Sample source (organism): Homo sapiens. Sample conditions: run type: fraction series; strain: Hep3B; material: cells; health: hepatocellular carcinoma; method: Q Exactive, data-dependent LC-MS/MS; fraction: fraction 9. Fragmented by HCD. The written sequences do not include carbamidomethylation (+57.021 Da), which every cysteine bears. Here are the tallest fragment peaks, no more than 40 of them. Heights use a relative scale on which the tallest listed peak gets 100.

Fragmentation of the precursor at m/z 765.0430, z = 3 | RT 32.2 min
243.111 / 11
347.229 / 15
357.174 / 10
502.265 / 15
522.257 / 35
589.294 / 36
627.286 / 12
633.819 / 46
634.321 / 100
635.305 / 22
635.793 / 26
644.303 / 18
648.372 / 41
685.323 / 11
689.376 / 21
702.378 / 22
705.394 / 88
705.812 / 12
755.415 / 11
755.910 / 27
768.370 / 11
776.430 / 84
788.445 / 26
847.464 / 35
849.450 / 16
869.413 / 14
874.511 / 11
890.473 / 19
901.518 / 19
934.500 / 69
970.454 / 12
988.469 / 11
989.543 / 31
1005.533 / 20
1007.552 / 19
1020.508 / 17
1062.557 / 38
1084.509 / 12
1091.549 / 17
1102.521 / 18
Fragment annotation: y3 (347.23); y6 (648.37); y7 (705.39); y8 (776.43); y9 (847.46); y10 (934.50); y11 (1005.53); y12 (1062.56); b6 (685.32); b9 (988.47); b10 (1102.52); b12^2 (644.30); b7-H2O (768.37); b8-H2O (869.41); b9-H2O (970.45); b10-H2O (1084.51); b12-NH3^2 (635.79); internal NQ (243.11); internal PGFSL (502.27)
Possible identities:
  ETGFHLTTTNQGASAAGPGFSLK selected as M+1 [75%]
  ETGFHLTTTNQ(deam)GASAAGPGFSLK [15%]
A deamidated peptide is hard to tell from a heavier isotope of the unmodified one.
Observed mass: 2292.107 Da (M+1 peak)